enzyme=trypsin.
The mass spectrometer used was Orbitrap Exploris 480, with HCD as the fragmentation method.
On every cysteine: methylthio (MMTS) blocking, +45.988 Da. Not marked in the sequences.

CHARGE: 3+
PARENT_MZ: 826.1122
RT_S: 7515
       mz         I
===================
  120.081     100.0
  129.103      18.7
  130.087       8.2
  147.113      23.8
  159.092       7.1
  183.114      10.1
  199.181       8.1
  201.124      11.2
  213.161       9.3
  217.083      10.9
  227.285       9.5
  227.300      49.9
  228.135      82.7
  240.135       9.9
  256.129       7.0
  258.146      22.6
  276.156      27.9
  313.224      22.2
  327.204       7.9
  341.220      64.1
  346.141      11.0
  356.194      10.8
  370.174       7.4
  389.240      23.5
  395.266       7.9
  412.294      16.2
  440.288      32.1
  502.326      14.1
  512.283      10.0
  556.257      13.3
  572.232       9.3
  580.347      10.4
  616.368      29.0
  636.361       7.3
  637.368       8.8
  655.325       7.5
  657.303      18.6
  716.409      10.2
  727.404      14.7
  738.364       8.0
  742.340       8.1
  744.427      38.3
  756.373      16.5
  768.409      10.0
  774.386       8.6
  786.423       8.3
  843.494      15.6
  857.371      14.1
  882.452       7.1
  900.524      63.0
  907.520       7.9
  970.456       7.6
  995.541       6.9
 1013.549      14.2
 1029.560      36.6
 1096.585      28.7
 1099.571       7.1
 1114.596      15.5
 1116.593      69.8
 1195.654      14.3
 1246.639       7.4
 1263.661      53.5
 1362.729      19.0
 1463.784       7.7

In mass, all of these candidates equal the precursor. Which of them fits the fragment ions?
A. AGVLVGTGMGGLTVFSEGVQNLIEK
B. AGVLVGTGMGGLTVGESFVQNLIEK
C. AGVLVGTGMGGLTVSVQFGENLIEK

A (AGVLVGTGMGGLTVFSEGVQNLIEK). Matched b and y ions: 19 for A, 16 for B and 14 for C.

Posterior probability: 0.99
Annotated peaks: 120.081: immonium F, 129.103: y1-H2O, 130.087: y1-NH3, 147.113: y1, 183.114: int. TV-H2O, 201.124: int. TV, 213.161: int. VL, 217.083: int. SE, 228.135: b3, 258.146: y2-H2O, 276.156: y2, 313.224: a4, 341.220: b4, 356.194: int. QNL, 389.240: y3, 412.294: a5, 440.288: b5, 502.326: y4, 580.347: b7-H2O, 616.368: y5, 637.368: b8-H2O, 727.404: y6-NH3, 744.427: y6, 768.409: b9-H2O, 786.423: b9, 843.494: y7, 882.452: b11-H2O, 900.524: y8, 995.541: b12-H2O, 1013.549: b12, 1029.560: y9, 1096.585: b13-H2O, 1099.571: y10-NH3, 1114.596: b13, 1116.593: y10, 1195.654: b14-H2O, 1246.639: y11-NH3, 1263.661: y11, 1362.729: y12, 1463.784: y13